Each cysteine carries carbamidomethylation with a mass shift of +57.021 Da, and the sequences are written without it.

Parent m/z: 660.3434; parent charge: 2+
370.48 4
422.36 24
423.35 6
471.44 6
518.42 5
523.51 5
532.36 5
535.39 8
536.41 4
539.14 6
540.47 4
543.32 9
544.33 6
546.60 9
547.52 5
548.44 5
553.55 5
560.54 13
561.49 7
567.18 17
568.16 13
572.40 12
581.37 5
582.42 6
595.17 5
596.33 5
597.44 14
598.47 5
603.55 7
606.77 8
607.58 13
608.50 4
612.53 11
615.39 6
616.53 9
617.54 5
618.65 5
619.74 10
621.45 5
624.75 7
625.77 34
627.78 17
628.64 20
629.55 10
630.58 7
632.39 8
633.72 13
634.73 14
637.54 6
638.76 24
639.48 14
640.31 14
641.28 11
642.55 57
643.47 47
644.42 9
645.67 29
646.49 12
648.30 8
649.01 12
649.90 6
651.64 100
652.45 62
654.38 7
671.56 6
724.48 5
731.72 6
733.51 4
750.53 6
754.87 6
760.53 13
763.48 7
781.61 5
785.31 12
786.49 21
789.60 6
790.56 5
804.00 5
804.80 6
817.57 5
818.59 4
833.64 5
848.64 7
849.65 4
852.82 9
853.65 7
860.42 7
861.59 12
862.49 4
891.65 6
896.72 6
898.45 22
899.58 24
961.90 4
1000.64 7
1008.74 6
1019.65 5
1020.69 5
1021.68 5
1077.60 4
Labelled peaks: y4 (422.36); y5 +L (535.39); y7 +VE (763.48); y10^2 +VEQ (560.54); b7 (785.31); b8 +L (898.45); parent-H2O^2 (651.64); y4 iso1 (423.35)
Assignment: AEVEQVELPDGK[Label:13C(6)] (confidence 99%)
Mods: a heavy SILAC label on K12
Elemental formula: C50[13C]6H92N14O22
Precursor error: +0.8 ppm
Intensity explained: 17%
Cleavages seen: 4 of 11
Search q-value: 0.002
From protein: RNA-binding protein 28 (RBM28, Q9NW13)
Protein positions: 654-665
Measured neutral mass: 1318.672 Da
Stretches of unproven order: A1-E2, V3-Q5, V6-E7, P9-K12

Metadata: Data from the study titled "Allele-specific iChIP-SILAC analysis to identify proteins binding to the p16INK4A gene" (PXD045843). Sample source (organism): Homo sapiens. Recorded for this sample: strain: HCT116; material: cells; treatment: anti-FLAG immunoprecipitation (iChIP of p16INK4A locus). Enzymatic digestion was performed using trypsin. Acquisition: CID on LTQ Orbitrap Velos. Fragment m/z values are accurate only to about 0.5.